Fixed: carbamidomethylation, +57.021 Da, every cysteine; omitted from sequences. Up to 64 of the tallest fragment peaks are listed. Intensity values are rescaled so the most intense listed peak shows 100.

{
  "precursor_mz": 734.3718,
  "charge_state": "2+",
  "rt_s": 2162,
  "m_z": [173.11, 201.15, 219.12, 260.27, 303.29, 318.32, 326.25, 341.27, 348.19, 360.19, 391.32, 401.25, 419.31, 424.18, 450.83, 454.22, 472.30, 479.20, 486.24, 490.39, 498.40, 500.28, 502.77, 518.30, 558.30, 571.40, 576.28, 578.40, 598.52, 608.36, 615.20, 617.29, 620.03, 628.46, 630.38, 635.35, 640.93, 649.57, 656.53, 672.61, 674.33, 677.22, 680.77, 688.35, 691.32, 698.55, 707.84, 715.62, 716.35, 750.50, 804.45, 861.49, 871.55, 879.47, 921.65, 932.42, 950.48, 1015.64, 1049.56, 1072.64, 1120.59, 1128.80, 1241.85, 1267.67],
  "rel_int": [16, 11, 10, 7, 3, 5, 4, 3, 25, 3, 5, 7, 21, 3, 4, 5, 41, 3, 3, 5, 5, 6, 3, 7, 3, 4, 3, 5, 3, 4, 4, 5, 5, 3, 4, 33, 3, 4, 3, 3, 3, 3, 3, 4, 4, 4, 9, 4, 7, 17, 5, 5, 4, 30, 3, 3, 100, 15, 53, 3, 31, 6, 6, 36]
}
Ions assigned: 260.27 [y2], 472.30 [y4], 635.35 [y5], 750.50 [y6], 879.47 [y7], 950.48 [y8], 1049.56 [y9], 1120.59 [y10], 1267.67 [y11], 201.15 [b2], 348.19 [b3], 419.31 [b4], 518.30 [b5], 454.22 [y4-H2O], 617.29 [y5-H2O], 861.49 [y7-H2O], 932.42 [y8-H2O], 401.25 [b4-H2O], 500.28 [b5-H2O], 571.40 [b6-H2O], 173.11 [a2], 391.32 [a4], 490.39 [a5]
Proposed sequence: SLFAVAEDYPDLK (confidence 99%)
Elemental formula: C68H102N14O22; Matched intensity: 72%; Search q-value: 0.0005; Order not shown by the fragments: S1-L2, P10-D11, L12-K13

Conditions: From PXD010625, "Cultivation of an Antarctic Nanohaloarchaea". Conditions of this sample: run type: fraction series; organism: Candidatus Nanohaloarchaeum antarcticus with Halorubrum lacusprofundi (enrichment co-culture); material: cells (whole cell protein extract); extract: SDS-PAGE gel slice, in-gel trypsin digest; fraction: gel slice 175-315 kDa. Digestion was done with trypsin. Tandem mass spectra were obtained on Orbitrap Fusion Lumos. Fragments were measured at unit resolution, so match them within 0.5 m/z.